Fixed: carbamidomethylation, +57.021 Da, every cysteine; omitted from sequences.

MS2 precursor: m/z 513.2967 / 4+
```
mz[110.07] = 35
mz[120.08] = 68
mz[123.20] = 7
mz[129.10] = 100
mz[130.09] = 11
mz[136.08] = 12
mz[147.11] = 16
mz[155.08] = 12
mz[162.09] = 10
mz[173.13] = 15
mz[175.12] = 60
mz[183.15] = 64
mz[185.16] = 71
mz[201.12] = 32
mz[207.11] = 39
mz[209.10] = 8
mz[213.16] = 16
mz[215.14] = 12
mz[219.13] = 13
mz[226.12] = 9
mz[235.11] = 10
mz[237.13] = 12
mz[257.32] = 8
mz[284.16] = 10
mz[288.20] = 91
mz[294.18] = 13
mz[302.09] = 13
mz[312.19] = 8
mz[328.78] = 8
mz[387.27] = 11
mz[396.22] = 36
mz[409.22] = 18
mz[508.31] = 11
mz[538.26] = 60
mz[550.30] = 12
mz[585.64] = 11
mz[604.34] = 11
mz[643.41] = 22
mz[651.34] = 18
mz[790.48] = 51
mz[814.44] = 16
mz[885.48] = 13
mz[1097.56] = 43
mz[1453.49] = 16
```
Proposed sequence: IVPLTVTTKPDVHVFDIR
How sure: 0.90
PTMs: none
Calculated monoisotopic mass: 2049.1623 Da
Error: -2.2 ppm
Explained intensity: 40%
Bond coverage: 7 of 17
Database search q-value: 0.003
Organism: Apis mellifera
Neutral mass: 2049.158 Da
Residues the ladder does not order: I1-V2, P3-L4, T5-K9, P10-D11, V12-V14, F15-D16
Fragment ions: 110.07 [Imm-H], 120.08 [Imm-F], 175.12 [y1], 185.16 [a2], 213.16 [b2], 288.20 [y2], 294.18 [int(PLT-18)], 312.19 [int(PLT)], 550.30 [y4], 604.34 [y10-18^2+], 814.44 [y14^2+], 885.48 [y7], 1097.56 [y9]

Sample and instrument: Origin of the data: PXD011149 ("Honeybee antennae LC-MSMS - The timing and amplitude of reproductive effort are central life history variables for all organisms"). Sample source (organism): Apis mellifera. Proteolytic enzyme: trypsin. Instrument | Q Exactive.